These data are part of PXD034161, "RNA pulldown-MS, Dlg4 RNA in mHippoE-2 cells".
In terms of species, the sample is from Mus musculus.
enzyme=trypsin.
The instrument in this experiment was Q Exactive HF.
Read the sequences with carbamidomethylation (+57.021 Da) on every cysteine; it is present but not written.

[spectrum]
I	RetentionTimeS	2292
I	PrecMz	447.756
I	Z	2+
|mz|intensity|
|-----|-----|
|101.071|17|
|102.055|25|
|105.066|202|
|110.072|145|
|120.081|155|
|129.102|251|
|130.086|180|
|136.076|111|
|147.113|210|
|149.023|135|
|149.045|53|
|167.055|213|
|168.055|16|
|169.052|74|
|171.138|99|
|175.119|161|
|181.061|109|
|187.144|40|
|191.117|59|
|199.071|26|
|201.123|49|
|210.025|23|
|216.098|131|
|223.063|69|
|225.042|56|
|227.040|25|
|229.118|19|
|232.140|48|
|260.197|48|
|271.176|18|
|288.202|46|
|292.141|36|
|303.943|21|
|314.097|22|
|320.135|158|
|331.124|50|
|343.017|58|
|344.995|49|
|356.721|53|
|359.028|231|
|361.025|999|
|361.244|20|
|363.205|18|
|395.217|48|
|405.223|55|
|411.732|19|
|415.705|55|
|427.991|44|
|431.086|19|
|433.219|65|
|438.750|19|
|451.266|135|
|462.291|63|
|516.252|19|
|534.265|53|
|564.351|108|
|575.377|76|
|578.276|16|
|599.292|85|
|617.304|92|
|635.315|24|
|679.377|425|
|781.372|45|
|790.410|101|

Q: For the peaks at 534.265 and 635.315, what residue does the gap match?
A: The match is threonine (T): gap 101.050, residue mass 101.048.

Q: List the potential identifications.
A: [Gln->pyro-Glu]-QAHLTTLK - 99%

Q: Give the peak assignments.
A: 101.071 = imm(Q) | 110.072 = imm(H) | 129.102 = y1-H2O | 130.086 = y1-NH3 | 147.113 = y1 | 260.197 = y2 | 292.141 = a3 | 320.135 = b3 | 356.721 = y6^2+ | 361.244 = y3 | 405.223 = a4 | 433.219 = b4 | 438.750 = parent-H2O^2+ | 462.291 = y4 | 516.252 = b5-H2O | 534.265 = b5 | 575.377 = y5 | 617.304 = b6-H2O | 635.315 = b6

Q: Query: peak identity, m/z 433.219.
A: The annotation at m/z 433.219 is b4, which stands for the first 4 residues (QAHL), charge 1+.

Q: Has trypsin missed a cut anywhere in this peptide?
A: No missed sites.

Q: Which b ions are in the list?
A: b3, b4, b5 and b6.